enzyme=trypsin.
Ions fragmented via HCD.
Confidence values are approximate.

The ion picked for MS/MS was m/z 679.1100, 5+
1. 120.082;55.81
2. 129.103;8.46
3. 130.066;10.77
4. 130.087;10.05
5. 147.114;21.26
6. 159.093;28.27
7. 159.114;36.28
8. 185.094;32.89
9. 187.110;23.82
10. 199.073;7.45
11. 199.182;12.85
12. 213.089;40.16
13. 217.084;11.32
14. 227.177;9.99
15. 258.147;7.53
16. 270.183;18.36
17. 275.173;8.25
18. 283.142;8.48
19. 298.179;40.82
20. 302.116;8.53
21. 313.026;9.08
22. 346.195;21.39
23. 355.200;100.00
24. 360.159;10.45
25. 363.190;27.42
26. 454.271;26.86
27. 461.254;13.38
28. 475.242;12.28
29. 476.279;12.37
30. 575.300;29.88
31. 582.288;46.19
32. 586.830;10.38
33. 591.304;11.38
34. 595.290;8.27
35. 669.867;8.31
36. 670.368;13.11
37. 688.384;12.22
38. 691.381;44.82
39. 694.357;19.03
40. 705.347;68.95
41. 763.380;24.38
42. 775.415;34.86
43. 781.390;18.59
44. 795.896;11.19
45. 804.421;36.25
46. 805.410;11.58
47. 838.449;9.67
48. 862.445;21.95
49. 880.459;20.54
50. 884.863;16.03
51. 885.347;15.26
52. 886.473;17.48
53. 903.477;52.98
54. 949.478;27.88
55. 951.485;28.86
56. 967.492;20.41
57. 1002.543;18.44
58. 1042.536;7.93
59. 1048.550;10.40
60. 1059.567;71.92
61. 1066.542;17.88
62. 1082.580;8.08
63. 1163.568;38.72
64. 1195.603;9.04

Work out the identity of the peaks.
147.114 [y1], 363.190 [y3], 476.279 [y4], 591.304 [y5], 705.347 [y6], 804.421 [y7], 951.485 [y8], 1163.568 [y10], 582.288 [y10++], 187.110 [b2], 595.290 [b6], 694.357 [b7], 781.390 [b8], 880.459 [b9], 967.492 [b10], 1195.603 [b12], 129.103 [y1-H2O], 130.087 [y1-NH3], 258.147 [y2-H2O], 763.380 [b8-H2O], 862.445 [b9-H2O], 949.478 [b10-H2O], 475.242 [b10-H2O++], 1048.550 [b11-H2O], 159.114 [a2], 185.094 [int DP-CO], 199.073 [int DT-H2O], 213.089 [int DP], 217.084 [int DT], 302.116 [int DW], 360.159 [int PDF], 120.082 [Imm-F], 159.093 [Imm-W]

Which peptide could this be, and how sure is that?
1) SVVGHDVSVSVETQGDDWDTDPDFVNDISEK: probable

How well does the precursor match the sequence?
The theoretical m/z is 679.1075, which gives an error of +3.7 ppm.

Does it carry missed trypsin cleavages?
It has none.

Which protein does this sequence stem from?
Hematopoietic lineage cell-specific protein (HCLS1, P14317), residues 4 to 34.